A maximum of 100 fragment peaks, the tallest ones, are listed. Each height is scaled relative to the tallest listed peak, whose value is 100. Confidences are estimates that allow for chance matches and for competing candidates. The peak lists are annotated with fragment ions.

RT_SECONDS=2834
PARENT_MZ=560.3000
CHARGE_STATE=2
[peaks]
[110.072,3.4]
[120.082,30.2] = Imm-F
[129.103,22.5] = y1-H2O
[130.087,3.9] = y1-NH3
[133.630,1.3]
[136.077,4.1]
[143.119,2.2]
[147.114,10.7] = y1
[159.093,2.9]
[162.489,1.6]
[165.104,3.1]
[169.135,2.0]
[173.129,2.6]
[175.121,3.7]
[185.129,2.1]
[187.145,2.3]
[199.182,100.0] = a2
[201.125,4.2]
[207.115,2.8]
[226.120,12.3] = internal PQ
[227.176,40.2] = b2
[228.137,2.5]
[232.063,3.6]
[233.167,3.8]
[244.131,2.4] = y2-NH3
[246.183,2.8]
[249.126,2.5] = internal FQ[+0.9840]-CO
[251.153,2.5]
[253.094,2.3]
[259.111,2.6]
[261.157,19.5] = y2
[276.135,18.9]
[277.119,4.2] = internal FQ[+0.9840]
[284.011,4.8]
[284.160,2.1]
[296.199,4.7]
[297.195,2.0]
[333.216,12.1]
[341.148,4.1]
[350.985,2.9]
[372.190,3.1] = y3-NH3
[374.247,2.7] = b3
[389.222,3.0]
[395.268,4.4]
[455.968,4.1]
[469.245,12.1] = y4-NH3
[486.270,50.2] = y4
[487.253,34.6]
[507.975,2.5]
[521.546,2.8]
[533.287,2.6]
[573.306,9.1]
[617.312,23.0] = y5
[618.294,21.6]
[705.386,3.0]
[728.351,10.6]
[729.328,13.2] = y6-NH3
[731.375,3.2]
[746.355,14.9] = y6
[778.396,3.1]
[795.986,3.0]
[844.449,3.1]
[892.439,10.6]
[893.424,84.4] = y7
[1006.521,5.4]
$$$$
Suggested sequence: LIFQ[+0.9840]MPQNK, probability 90%; or LIFQMPQ[+0.9840]NK, probability 10%
Monoisotopic mass: 1118.5794 Da
Mass error: +5.4 ppm
Neutral mass: 1118.585 Da

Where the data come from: Derived from Homo sapiens. The digesting enzyme was trypsin. Ions fragmented via HCD.